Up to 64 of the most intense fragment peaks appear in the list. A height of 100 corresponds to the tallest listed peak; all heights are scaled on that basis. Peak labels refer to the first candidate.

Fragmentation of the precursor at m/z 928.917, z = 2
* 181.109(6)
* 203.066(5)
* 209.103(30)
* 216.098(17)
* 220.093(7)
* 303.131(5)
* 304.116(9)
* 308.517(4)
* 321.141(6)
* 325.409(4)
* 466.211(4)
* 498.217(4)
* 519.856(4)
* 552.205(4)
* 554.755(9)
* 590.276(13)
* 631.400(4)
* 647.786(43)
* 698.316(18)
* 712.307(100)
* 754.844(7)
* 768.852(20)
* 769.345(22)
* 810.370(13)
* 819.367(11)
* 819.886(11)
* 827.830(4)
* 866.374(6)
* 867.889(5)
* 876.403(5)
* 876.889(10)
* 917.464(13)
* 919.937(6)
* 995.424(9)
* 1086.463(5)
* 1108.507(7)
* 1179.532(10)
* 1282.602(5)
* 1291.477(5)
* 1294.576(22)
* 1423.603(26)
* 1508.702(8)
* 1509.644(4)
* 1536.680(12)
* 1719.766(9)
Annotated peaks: y2 +NS = 220.093, y3 +T = 321.141, y15 = 1719.766, b2 +HA = 209.103, b4 +EQ = 466.211, b7 +ERD = 866.374, b8 +E = 995.424, b8²⁺ = 498.217, b9 +L = 1108.507, b9²⁺ = 554.755, b10 +A = 1179.532, b10²⁺ = 590.276, b11 +D = 1294.576, b11²⁺ = 647.786, b12 +E = 1423.603, b12²⁺ = 712.307, b13 +I = 1536.680, b13²⁺ = 768.852, b14²⁺ +T = 819.367, b15²⁺ +N = 876.403, y2-NH3 = 203.066, y3-H2O = 303.131, y3-NH3 = 304.116, b14-H2O²⁺ = 810.370, b15-NH3²⁺ = 867.889, a2 = 181.109, a13 = 1508.702, int. TN = 216.098
Interpretation: HAEQERDELADEITNS (near certain, 99%)
Mods: none; Elemental formula: C74H117N23O33; Calculated monoisotopic mass: 1855.8184 Da; Protein: Myosin-10 (MYH10, P35580); Residues: 1705-1720; Taxon: Homo sapiens; Measured neutral mass: 1855.819 Da; Specificity: one end was not made by the enzyme; Residues the ladder does not order: E3-Q4, E5-D7

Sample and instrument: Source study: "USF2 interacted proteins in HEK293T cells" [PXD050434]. This sample is of Homo sapiens origin. Experimental condition: strain: HEK293T; material: cells; genotype: overexpression of GFP-USF2; treatment: GFP-Trap pull-down (bait GFP-USF2); extract: GFP-Trap eluate. The digesting enzyme was trypsin. Setup: Orbitrap Exploris 240, HCD.